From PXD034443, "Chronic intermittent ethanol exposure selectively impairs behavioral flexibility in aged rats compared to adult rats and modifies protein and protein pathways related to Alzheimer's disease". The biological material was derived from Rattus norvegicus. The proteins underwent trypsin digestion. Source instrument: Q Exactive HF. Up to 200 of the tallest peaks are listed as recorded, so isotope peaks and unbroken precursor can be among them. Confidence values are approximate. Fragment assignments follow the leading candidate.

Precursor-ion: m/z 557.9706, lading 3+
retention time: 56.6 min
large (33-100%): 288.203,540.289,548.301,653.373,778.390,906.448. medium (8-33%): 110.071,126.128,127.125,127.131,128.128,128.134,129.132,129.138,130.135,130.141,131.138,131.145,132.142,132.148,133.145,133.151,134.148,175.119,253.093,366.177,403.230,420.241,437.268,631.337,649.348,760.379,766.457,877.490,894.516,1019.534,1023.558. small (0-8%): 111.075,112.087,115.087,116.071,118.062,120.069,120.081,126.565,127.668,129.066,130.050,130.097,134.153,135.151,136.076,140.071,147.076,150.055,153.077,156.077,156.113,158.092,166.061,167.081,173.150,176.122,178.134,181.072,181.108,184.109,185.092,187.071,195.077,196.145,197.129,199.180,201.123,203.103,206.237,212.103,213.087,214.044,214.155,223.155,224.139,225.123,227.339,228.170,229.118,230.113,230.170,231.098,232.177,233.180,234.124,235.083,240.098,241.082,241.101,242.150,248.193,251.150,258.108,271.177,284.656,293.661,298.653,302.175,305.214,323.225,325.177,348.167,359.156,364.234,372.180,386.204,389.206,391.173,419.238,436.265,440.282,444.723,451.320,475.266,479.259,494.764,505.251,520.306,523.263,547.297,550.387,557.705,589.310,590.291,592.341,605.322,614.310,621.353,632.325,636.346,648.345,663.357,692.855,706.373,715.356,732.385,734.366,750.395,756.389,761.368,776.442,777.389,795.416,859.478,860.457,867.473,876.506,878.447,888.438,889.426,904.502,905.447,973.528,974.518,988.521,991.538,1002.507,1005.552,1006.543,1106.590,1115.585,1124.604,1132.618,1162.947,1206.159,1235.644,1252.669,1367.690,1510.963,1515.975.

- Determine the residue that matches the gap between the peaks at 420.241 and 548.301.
  Difference 128.060, in line with glutamine (Q) (residue mass 128.059).

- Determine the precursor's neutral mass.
  First m/z − 1.00728, then × 3: 1670.890 Da.

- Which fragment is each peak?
  y1: 175.12
y2: 288.20
y3: 403.23
y4: 540.29
y5: 653.37
y6: 766.46
y7: 894.52
y8: 1023.56
y9: 1124.60
y10: 1252.67
b1: 420.24
b2: 548.30
b3: 649.35
b4: 778.39
b5: 906.45
b6: 1019.53
b7: 1132.62
b9(2+): 692.86
y1-NH3: 158.09
y2-NH3: 271.18
y3-NH3: 386.20
y4-NH3: 523.26
y5-NH3: 636.35
y7-H2O: 876.51
y7-NH3: 877.49
y8-H2O: 1005.55
y9-H2O: 1106.59
y10-NH3: 1235.64
b3-H2O: 631.34
b3-NH3: 632.33
b4-H2O: 760.38
b4-NH3: 761.37
b5-H2O: 888.44
b5-NH3: 889.43
b6-NH3: 1002.51
b7-NH3: 1115.59
a2: 520.31
a3: 621.35
a4: 750.40
a6: 991.54
int. DI-CO: 201.12
int. TE-CO: 203.10
int. QT-H2O: 212.10
int. TE-H2O: 213.09
int. QI-CO: 214.16
int. LH-CO: 223.16
int. DI: 229.12
int. QT: 230.11
int. TE: 231.10
int. EQ-H2O: 240.10
int. QI: 242.15
int. LH: 251.15
int. HD: 253.09
int. EQ: 258.11
int. QTE: 359.16
int. ILH: 364.23
int. LHD: 366.18
int. ILHD: 479.26
imm. H: 110.07
imm. R-NH3: 112.09
cleaved tag: 305.21
reporter: 126.13
reporter: 127.13
reporter: 127.13
reporter: 128.13
reporter: 128.13
reporter: 129.13
reporter: 129.14
reporter: 130.14
reporter: 130.14
reporter: 131.14
reporter: 131.15
reporter: 132.14
reporter: 132.15
reporter: 133.15
reporter: 133.15
reporter: 134.15
reporter: 134.15
reporter: 135.15
imm. H isotope: 111.08
y1 isotope: 176.12
int. EQ-H2O isotope: 241.10

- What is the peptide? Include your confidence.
  [TMTpro]-DQTEQILHDIR
Confidence: 99%

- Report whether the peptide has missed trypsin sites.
  Count: 0.

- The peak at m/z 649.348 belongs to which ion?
  m/z 649.348, ion b3, the first 3 residues (DQT), charge 1+.

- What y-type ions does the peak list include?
  y1, y2, y3, y4, y5, y6, y7, y8, y9 and y10.

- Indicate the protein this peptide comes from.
  Trifunctional purine biosynthetic protein adenosine-3 (Gart, A6JLG8), residues 744 to 754.